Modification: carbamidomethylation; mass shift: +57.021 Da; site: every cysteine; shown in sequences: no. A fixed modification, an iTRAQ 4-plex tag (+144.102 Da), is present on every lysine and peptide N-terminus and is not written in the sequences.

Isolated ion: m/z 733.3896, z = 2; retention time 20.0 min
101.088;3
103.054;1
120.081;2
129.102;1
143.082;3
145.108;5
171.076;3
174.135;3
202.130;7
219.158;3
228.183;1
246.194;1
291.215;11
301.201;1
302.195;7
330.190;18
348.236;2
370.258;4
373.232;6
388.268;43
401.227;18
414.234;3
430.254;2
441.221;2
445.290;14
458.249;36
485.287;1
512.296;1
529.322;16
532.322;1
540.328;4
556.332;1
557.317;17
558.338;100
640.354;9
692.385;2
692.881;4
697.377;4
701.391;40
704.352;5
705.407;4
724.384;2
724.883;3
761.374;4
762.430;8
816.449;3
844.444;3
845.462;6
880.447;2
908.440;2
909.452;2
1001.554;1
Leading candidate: GQAGVM(ox)GFP(ox)GPK (confidence 0.90)
PTMs: oxidation on M6 and oxidation on P9
Calculated monoisotopic mass: 1464.7639 Da
Precursor mass error: +0.5 ppm
Explained intensity: 92%
Protein match: Collagen alpha-1(I) chain (COL1A1, P02452)
Organism: Homo sapiens
Measured neutral mass: 1464.765 Da
Order not fixed by the main ion series: none
Annotation:
- 291.215: y1
- 388.268: y2
- 445.290: y3
- 558.338: y4
- 705.407: y5
- 762.430: y6
- 202.130: b1
- 330.190: b2
- 401.227: b3
- 458.249: b4
- 557.317: b5
- 704.352: b6
- 761.374: b7
- 908.440: b8
- 370.258: y2-H2O
- 540.328: y4-H2O
- 845.462: y7-CH4SO
- 1001.554: y9-CH4SO
- 441.221: b4-NH3
- 640.354: b6-CH4SO
- 697.377: b7-CH4SO
- 844.444: b8-CH4SO
- 174.135: a1
- 302.195: a2
- 373.232: a3
- 430.254: a4
- 529.322: a5
- 880.447: a8
- 701.391: p-CH4SO²⁺
- 724.384: p-H2O²⁺
- 724.883: p-NH3²⁺
- 143.082: internal P(ox)G-CO
- 171.076: internal P(ox)G
- 120.081: immonium F
- 145.108: cleaved tag

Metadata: The sample was taken from Homo sapiens. Sample details: material: brain vessel tissue; groups in itraq mix: control and three intracranial aneurysm subgroups (pooled). Proteins were cut into peptides with trypsin. Which instrument and fragmentation? LTQ Orbitrap and HCD.